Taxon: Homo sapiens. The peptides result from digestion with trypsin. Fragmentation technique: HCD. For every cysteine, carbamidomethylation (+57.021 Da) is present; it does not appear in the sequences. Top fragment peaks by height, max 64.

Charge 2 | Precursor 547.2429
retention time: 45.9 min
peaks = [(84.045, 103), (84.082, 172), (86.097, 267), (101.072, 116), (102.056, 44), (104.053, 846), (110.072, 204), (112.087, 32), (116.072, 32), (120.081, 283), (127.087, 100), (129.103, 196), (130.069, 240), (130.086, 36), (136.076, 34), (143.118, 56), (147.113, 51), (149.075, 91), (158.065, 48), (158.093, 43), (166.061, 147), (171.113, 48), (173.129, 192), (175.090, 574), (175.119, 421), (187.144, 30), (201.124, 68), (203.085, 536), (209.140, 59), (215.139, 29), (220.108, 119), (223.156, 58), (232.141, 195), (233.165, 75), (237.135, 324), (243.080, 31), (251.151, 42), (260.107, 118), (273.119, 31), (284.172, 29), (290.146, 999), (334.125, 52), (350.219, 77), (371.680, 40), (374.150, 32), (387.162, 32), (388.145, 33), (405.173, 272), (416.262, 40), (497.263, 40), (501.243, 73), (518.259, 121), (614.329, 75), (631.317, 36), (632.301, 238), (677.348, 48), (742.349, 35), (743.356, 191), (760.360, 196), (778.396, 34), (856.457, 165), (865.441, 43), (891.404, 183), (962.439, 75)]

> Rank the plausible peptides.
MAMQNLN[Deamidated]DR - 0.99

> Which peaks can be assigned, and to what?
84.05 imm Q-NH3; 86.10 imm L/I; 101.07 imm Q; 104.05 imm M; 112.09 imm R-NH3; 158.09 y1-NH3; 175.09 a2; 175.12 y1; 203.09 b2; 260.11 internal MQ; 273.12 y2-NH3; 290.15 y2; 334.13 b3; 371.68 y6-H2O++; 374.15 internal MQN; 387.16 y3-H2O; 388.15 y3-NH3; 405.17 y3; 518.26 y4; 632.30 y5; 742.35 y6-H2O; 760.36 y6; 891.40 y7; 962.44 y8

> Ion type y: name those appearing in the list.
y1, y2, y3, y4, y5, y6, y7 and y8.

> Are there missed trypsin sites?
No missed sites.

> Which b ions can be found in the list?
b2 and b3.

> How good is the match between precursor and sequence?
The calculated m/z equals 547.2419; accordingly, the error equals +1.9 ppm.